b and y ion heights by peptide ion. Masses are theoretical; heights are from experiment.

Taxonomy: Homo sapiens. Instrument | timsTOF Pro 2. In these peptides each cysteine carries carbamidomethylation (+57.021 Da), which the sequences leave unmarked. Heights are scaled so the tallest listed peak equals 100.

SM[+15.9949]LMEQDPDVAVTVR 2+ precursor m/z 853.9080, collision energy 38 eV
235.075 (100) b2
348.159 (58) b3
474.303 (39) y4
479.199 (53) b4
545.341 (55) y5
608.242 (51) b5
736.300 (18) b6
851.327 (26) b7
856.489 (68) y8
1162.475 (50) b10
1228.617 (39) y11
1332.581 (32) b12
1359.657 (15) y12

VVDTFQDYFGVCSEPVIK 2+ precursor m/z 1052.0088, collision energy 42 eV
415.219 (100) b4
562.287 (60) b5
672.393 (71) y6
690.346 (88) b6
805.373 (27) b7
832.423 (32) y7
988.513 (15) y9
1115.504 (53) b9
1135.582 (58) y10
1271.594 (45) b11
1298.645 (69) y11
1647.700 (51) b14

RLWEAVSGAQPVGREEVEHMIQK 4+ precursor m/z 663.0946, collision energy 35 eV
275.171 (71) y2
388.255 (38) y3
456.272 (44) b3
519.296 (44) y4
585.314 (41) b4
656.352 (92) b5
656.355 (100) y5
678.340 (97) y11(2+)
755.420 (63) b6
776.401 (88) y13(2+)
785.397 (8) y6
840.430 (71) y14(2+)
842.452 (32) b7
899.473 (85) b8
904.460 (42) y16(2+)
947.976 (32) y17(2+)
970.510 (59) b9
997.510 (14) y18(2+)
1098.569 (38) b10

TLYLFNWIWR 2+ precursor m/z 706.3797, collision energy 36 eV
361.198 (67) y2
378.202 (52) b3
474.282 (19) y3
491.286 (60) b4
638.355 (44) b5
660.362 (45) y4
752.398 (32) b6
774.405 (73) y5
921.473 (100) y6
938.477 (36) b7
1034.557 (67) y7
1197.620 (56) y8

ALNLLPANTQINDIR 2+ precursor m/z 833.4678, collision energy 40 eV
299.171 (81) b3
412.255 (100) b4
517.273 (68) y4
525.340 (35) b5
622.392 (47) b6
758.416 (58) y6
973.506 (66) y8
1044.543 (37) y9
1141.596 (67) y10
1254.680 (70) y11
1367.764 (24) y12

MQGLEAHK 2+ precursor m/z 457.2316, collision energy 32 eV
284.172 (72) y2
317.128 (100) b3
355.209 (71) y3
484.251 (68) y4
597.336 (23) y5
654.357 (65) y6
782.416 (39) y7

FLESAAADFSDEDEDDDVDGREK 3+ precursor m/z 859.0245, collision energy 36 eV
261.160 (74) b2
548.271 (44) b5
604.305 (48) y5
619.309 (60) b6
805.373 (61) b8
812.316 (63) y14(2+)
933.427 (8) y8
943.364 (72) y16(2+)
978.883 (100) y17(2+)
1014.401 (84) y18(2+)
1049.920 (51) y19(2+)
1093.436 (34) y20(2+)
1150.459 (20) b21(2+)
1157.957 (65) y21(2+)
1177.497 (46) y10

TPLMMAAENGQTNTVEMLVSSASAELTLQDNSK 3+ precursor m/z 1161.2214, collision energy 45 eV
234.145 (89) y2
348.188 (27) y3
443.232 (48) b4
463.215 (44) y4
591.273 (62) y5
704.357 (33) y6
716.347 (47) b7
805.405 (70) y7
831.931 (100) y16(2+)
845.390 (86) b8
1016.454 (55) b10
1047.532 (19) y9
1118.569 (41) y10
1144.513 (61) b11
1205.601 (50) y11
1276.638 (19) y12
1359.603 (14) b13
1363.670 (95) y13
1549.770 (11) y15
1559.719 (23) b15

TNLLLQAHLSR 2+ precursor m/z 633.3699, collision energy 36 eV
216.098 (54) b2
329.182 (76) b3
375.235 (44) y3
442.266 (34) b4
512.294 (59) y4
555.350 (23) b5
583.331 (64) y5
711.390 (100) y6
824.474 (89) y7
937.558 (40) y8
1004.589 (33) b9
1050.642 (43) y9